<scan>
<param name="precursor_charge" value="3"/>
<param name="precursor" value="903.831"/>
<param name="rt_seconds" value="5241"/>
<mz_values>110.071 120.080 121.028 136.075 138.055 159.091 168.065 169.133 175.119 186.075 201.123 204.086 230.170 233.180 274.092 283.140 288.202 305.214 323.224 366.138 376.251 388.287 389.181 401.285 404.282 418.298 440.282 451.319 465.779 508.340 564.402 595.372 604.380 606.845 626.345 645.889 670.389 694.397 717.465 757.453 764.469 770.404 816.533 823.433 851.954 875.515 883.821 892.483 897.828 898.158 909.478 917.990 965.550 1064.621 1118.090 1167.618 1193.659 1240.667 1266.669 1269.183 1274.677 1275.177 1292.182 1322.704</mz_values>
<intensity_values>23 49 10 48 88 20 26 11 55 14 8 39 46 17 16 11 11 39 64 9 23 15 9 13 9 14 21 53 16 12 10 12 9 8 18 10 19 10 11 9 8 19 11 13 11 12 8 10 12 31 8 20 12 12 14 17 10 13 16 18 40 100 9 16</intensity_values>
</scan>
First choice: [+304.2071]-AVLSAEQLRDEEVHAGLGELLR 99%
Elemental formula: C111[13C]7H198N32[15N]2O38; Calculated monoisotopic mass: 2708.4782 Da; Bonds covered: 11 of 21; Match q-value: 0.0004; Source protein: Serpin H1 (SERPINH1, P50454); Location: 95-116
Peaks accounted for: 175.119 y1 | 305.214 cleaved tag | 898.158 precursor-NH3(3+) | 376.251 b1 | 110.071 imm H | 917.990 y16(2+) | 1167.618 y21(2+) | 1322.704 y12 | 1118.090 y20(2+) | 823.433 b12(2+) | 401.285 y3 | 1064.621 y10 | 875.515 b6 | 965.550 y9 | 897.828 precursor-H2O(3+) | 288.202 y2 | 694.397 b10(2+) | 1193.659 y11 | 757.453 y7 | 909.478 y16-NH3(2+)

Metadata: Sampled organism(s): Homo sapiens. The protein sample was treated with trypsin for digestion. MS2 spectra: HCD, acquired on Orbitrap Exploris 480.